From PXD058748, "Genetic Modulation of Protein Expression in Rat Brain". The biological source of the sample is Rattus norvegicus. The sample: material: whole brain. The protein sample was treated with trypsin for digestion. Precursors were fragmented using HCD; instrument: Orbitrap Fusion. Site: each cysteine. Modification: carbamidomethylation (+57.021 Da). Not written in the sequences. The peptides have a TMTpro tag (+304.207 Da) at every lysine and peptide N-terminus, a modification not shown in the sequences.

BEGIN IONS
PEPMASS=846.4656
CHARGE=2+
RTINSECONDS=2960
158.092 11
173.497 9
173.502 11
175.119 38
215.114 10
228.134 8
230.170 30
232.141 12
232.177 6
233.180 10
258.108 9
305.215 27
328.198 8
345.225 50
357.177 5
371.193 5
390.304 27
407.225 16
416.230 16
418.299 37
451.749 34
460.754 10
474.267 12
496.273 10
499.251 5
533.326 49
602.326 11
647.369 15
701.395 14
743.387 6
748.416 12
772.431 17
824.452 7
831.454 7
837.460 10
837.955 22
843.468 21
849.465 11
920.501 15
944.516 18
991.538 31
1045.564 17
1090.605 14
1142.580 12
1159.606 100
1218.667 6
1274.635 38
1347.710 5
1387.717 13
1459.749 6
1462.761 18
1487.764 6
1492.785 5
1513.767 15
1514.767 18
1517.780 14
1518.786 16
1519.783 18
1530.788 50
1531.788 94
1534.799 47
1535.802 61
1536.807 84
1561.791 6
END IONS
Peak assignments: {"y1-NH3": 158.092, "y1": 175.119, "y2-NH3": 215.114, "int VQ": 228.134, "y2": 232.141, "int QE": 258.108, "intact tag": 305.215, "y3-NH3": 328.198, "y3": 345.225, "int VQE": 357.177, "int QEL": 371.193, "a1": 390.304, "b1": 418.299, "y4": 474.267, "b2": 533.326, "y5": 602.326, "b3": 647.369, "y6": 701.395, "b4": 748.416, "y7": 772.431, "b5-H2O": 831.454, "precursor-H2O^2": 837.460, "precursor-NH3^2": 837.955, "y8": 843.468, "b5": 849.465, "b6": 920.501, "y9": 944.516, "b7": 991.538, "y10": 1045.564, "b8": 1090.605, "y11-NH3": 1142.580, "y11": 1159.606, "b9": 1218.667, "y12": 1274.635, "b10": 1347.710}
Ranking:
  LDNTTAAVQELGR | 99%
Mods: only the fixed ones
Formula: C65[13C]7H123N19[15N]2O25
Precursor mass error: -0.5 ppm
Matched intensity: 52%
Backbone bonds with an ion: 12 of 12
Source protein: Early endosome antigen 1 (Eea1, A0A8I6AIN6)
Taxon: Rattus norvegicus
Observed mass: 1690.917 Da
Residues whose order the peaks leave open: none